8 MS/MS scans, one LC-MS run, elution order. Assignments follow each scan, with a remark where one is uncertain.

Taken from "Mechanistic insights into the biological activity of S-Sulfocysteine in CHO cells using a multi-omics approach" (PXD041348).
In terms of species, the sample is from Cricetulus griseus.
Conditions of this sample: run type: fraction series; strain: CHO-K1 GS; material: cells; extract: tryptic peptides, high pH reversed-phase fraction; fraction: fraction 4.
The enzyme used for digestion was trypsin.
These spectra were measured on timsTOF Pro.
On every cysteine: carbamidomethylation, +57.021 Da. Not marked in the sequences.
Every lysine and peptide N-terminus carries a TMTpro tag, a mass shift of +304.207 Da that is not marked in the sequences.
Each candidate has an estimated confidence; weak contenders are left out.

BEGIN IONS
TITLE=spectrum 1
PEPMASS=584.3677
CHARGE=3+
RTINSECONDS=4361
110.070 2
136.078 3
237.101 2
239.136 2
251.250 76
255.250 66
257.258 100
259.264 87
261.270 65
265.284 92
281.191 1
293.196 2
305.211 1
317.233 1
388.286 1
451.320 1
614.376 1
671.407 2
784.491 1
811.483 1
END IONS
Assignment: TKELGYK, probable
Monoisotopic mass: 1750.0811 Da; Precursor mass error: +0.1 ppm; Precursor neutral mass: 1750.081 Da
Marked peaks: 451.32 -> y1 | 614.38 -> y2 | 671.41 -> y3 | 784.49 -> y4 | 136.08 -> imm(Y)

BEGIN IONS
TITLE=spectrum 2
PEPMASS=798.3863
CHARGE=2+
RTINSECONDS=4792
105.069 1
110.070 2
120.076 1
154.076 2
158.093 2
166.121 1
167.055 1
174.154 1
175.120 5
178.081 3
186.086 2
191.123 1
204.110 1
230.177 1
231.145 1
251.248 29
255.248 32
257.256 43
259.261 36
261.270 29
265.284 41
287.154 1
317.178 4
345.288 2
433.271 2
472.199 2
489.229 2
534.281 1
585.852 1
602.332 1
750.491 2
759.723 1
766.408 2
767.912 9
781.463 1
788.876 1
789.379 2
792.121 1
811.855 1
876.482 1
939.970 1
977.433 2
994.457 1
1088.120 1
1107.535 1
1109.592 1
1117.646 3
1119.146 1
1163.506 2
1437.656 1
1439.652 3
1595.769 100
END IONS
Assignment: QWSCQLPCGR, probable
Monoisotopic mass: 1594.7669 Da; Precursor mass error: -5.5 ppm; Precursor neutral mass: 1594.758 Da
Marked peaks: 175.12 -> y1 | 489.23 -> y4 | 977.43 -> y8 | 1163.51 -> y9 | 433.27 -> b1 | 994.46 -> b5 | 158.09 -> y1-NH3 | 472.20 -> y4-NH3 | 602.33 -> b2-NH3 | 789.38 -> prec-H2O²⁺ | 1595.77 -> prec

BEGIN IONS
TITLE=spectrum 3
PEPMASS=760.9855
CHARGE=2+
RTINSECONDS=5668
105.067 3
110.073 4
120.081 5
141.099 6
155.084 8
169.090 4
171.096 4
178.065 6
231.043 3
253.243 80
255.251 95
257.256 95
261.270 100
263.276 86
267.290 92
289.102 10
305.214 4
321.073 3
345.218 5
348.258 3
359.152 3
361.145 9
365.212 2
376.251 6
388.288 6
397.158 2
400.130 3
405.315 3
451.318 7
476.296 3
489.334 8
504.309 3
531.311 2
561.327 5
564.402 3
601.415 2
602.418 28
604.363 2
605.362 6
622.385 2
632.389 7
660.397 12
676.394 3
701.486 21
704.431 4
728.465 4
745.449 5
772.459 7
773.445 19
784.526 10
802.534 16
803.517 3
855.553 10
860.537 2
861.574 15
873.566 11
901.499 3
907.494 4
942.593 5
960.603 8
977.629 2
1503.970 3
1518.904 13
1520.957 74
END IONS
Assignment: AQGVPTVLK, probable
Monoisotopic mass: 1519.9583 Da; Precursor mass error: -1.2 ppm; Precursor neutral mass: 1519.956 Da
Marked peaks: 451.32 -> y1 | 564.40 -> y2 | 861.57 -> y5 | 376.25 -> b1 | 504.31 -> b2 | 561.33 -> b3 | 660.40 -> b4 | 348.26 -> a1 | 1520.96 -> prec | 305.21 -> intact tag

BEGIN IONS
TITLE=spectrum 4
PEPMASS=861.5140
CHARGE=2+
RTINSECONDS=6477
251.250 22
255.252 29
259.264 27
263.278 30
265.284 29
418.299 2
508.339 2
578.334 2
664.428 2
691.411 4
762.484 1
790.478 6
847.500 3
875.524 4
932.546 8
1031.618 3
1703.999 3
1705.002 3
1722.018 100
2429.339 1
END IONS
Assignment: ICIVGPNGVGK, probable
Monoisotopic mass: 1721.0155 Da; Precursor mass error: -1.2 ppm; Precursor neutral mass: 1721.013 Da
Marked peaks: 508.34 -> y2 | 664.43 -> y4 | 875.52 -> y6 | 932.55 -> y7 | 1031.62 -> y8 | 418.30 -> b1 | 691.41 -> b3 | 790.48 -> b4 | 847.50 -> b5 | 762.48 -> a4 | 1722.02 -> prec

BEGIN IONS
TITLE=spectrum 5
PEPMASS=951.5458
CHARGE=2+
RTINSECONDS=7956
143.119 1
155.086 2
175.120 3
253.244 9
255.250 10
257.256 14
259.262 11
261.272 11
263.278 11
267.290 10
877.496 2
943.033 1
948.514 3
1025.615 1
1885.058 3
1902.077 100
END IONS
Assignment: DLNVMAPGLTIQAVR, uncertain
Precursor neutral mass: 1901.077 Da
Marked peaks: 175.12 -> y1 | 1025.62 -> y10 | 948.51 -> b6 | 943.03 -> prec-NH3²⁺ | 1902.08 -> prec

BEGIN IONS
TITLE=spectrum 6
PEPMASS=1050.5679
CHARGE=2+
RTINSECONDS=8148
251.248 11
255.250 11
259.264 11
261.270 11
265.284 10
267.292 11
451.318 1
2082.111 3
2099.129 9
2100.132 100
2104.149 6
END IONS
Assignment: SLAMEFGPYYSVK, uncertain
Precursor neutral mass: 2099.121 Da
Marked peaks: 451.32 -> y1 | 2100.13 -> prec

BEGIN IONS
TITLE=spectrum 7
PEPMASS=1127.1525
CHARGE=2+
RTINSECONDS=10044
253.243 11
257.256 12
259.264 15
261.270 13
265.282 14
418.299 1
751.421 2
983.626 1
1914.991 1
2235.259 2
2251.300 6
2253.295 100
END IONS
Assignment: LAGPQLVQMFIGDGAK, uncertain
Precursor neutral mass: 2252.290 Da
Marked peaks: 751.42 -> y5 | 418.30 -> b1 | 983.63 -> b7 | 2253.30 -> prec

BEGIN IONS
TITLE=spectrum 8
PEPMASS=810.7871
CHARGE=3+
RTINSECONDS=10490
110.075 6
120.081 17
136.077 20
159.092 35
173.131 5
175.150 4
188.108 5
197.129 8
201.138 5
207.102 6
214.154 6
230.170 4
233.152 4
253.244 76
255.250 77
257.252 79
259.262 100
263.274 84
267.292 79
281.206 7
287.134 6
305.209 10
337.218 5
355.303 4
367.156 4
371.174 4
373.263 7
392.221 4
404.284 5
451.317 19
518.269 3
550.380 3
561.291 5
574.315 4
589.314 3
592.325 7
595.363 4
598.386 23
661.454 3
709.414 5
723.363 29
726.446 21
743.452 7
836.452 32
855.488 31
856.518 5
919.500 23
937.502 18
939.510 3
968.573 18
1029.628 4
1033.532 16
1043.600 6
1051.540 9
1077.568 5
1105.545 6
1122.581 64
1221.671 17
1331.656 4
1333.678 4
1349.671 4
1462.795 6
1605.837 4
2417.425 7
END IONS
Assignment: AESMLTNAVQILEQFK, secure
Monoisotopic mass: 2429.3485 Da; Precursor mass error: -3.7 ppm; Precursor neutral mass: 2429.339 Da
Marked peaks: 451.32 -> y1 | 598.39 -> y2 | 726.45 -> y3 | 855.49 -> y4 | 968.57 -> y5 | 592.33 -> b3 | 723.36 -> b4 | 836.45 -> b5 | 937.50 -> b6 | 1051.54 -> b7 | 1122.58 -> b8 | 1462.80 -> b11 | 709.41 -> y3-NH3 | 574.32 -> b3-H2O | 919.50 -> b6-H2O | 1033.53 -> b7-H2O | 1105.55 -> b8-NH3 | 287.13 -> TNA internal | 120.08 -> imm(F)